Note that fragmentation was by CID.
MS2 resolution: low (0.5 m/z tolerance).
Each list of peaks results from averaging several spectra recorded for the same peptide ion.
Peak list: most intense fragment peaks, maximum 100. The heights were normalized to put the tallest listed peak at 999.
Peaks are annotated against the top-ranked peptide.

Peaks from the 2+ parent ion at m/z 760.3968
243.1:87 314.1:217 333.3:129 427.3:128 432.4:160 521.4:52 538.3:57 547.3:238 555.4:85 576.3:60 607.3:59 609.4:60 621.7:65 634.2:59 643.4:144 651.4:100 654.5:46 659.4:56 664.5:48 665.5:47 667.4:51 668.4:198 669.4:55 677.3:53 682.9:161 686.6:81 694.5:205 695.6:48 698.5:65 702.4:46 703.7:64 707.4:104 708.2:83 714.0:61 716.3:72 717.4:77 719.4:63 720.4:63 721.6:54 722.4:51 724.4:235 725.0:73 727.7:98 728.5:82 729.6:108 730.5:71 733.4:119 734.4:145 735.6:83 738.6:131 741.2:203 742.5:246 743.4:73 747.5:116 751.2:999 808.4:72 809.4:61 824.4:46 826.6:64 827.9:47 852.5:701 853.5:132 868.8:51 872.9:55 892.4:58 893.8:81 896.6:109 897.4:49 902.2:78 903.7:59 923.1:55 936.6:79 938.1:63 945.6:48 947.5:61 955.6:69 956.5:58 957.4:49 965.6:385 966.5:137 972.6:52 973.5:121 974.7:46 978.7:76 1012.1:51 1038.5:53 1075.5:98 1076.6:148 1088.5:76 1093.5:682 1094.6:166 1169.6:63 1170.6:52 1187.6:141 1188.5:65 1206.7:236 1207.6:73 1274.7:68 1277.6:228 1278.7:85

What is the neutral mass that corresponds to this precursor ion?
1518.779 Da [(m/z − 1.00728) × 2].

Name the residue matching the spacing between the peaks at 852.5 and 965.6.
With a residue mass of 113.1, leucine or isoleucine (L/I) matches the gap of 113.1.

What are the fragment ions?
* 333.3 = y(3) +SAR
* 432.4 = y(4) +V
* 547.3 = y(5) +D
* 694.5 = y(6) +F
* 852.5 = y(8) +TG
* 965.6 = y(9) +L
* 1093.5 = y(10) +Q
* 1206.7 = y(11) +I
* 1277.6 = y(12) +A
* 243.1 = b(2) +NQ
* 314.1 = b(3) +A
* 427.3 = b(4) +I
* 555.4 = b(5) +Q
* 668.4 = b(6) +L
* 826.6 = b(8) +TG
* 973.5 = b(9) +F
* 1088.5 = b(10) +D
* 1187.6 = b(11) +V
* 1274.7 = b(12) +S
* 677.3 = y(6)-NH3
* 733.4 = y(7)-H2O
* 734.4 = y(7)-NH3
* 947.5 = y(9)-H2O
* 1075.5 = y(10)-H2O
* 1076.6 = y(10)-NH3
* 538.3 = b(5)-NH3
* 651.4 = b(6)-NH3
* 808.4 = b(8)-H2O
* 955.6 = b(9)-H2O
* 1169.6 = b(11)-H2O
* 669.4 = b(6) isotope
* 695.6 = y(6) isotope
* 735.6 = y(7)-NH3 isotope
* 853.5 = y(8) isotope
* 966.5 = y(9) isotope
* 1094.6 = y(10) isotope
* 1188.5 = b(11) isotope
* 1207.6 = y(11) isotope
* 1278.7 = y(12) isotope

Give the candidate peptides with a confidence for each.
NQAIQLTGFDVSAR
Confidence: 0.99